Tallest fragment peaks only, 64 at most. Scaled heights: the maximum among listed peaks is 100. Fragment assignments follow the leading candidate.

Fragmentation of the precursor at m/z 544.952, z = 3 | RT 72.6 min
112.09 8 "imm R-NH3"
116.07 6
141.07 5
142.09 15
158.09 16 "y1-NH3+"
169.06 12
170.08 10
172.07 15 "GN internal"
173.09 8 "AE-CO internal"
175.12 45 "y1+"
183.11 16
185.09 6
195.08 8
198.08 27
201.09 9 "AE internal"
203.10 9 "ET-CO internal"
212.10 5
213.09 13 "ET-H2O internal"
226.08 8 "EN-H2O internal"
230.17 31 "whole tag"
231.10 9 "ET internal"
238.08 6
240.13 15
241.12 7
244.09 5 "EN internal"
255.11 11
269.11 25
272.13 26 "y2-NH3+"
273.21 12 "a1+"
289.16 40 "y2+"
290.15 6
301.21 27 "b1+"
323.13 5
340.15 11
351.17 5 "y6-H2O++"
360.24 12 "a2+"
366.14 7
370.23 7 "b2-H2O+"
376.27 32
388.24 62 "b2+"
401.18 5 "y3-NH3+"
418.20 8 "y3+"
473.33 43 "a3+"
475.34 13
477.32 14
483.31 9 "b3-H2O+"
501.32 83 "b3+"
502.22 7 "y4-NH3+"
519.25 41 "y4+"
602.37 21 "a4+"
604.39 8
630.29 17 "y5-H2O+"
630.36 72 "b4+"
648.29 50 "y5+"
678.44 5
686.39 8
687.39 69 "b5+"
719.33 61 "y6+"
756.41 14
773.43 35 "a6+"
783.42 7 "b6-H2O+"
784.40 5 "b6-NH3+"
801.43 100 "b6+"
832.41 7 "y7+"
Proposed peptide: [TMT6plex]-ASLEGNLAETENR
Confidence in the match: high, 99%
Not ruled out: none close
Mods: a TMT 6/10/11-plex tag on the N-terminus; Chemical formula: C64[13C]4H114N19[15N]O26; Theoretical neutral mass: 1631.8318 Da; Share of listed intensity explained: 77%; Source protein: Keratin, type I cytoskeletal 17 (KRT17, Q04695); Organism: Homo sapiens; Neutral mass: 1631.834 Da; Stretches of unproven order: none

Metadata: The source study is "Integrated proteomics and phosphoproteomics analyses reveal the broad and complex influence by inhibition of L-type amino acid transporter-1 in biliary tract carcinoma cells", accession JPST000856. The material is from Homo sapiens. Experimental condition: strain: KKU-213; material: biliary tract cancer cells; extract: whole proteome. The proteins had been digested by trypsin. What were the spectra measured on? Q Exactive.